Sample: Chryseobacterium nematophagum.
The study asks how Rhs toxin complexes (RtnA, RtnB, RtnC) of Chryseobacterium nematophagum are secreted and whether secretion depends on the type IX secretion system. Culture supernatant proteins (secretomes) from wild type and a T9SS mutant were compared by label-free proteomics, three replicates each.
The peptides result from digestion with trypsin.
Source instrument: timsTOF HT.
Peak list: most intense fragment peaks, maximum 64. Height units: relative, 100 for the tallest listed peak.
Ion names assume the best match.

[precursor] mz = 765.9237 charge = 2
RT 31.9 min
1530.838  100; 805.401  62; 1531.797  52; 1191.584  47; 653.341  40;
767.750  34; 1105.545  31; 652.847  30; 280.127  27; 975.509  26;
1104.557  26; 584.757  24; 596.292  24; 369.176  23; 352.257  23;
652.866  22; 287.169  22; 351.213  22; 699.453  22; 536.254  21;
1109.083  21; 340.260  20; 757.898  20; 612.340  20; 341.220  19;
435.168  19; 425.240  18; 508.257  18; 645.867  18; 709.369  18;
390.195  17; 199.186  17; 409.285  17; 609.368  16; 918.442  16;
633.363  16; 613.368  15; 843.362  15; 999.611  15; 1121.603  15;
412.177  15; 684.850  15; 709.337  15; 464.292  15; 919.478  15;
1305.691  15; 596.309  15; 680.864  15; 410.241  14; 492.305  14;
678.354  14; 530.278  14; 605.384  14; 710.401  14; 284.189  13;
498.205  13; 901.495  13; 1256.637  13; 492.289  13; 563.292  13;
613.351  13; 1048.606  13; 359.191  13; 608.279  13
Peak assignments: 340.260: b3, 409.285: b4-18, 596.292: y12^2, 613.351: b6, 633.363: y6, 652.847: y13^2, 709.369: y14^2, 805.401: y8, 975.509: y10, 1104.557: y11, 1191.584: y12, 1256.637: b13, 1530.838: precursor
Best hit: IILSQ(+0.98)GLGDATADKK
Confidence: 99%
Modifications: deamidation on Q5; Formula: C66H115N17O24; Theoretical neutral mass: 1529.8301 Da; Share of listed intensity explained: 30%; Bond coverage: 9 of 14; Source protein: Large ribosomal subunit protein uL5 (rplE, A0A3M7TB94); Residues: 37-51; Taxon: Chryseobacterium nematophagum; Precursor neutral mass: 1529.833 Da; Residues the ladder does not order: G8-D9, A10-D13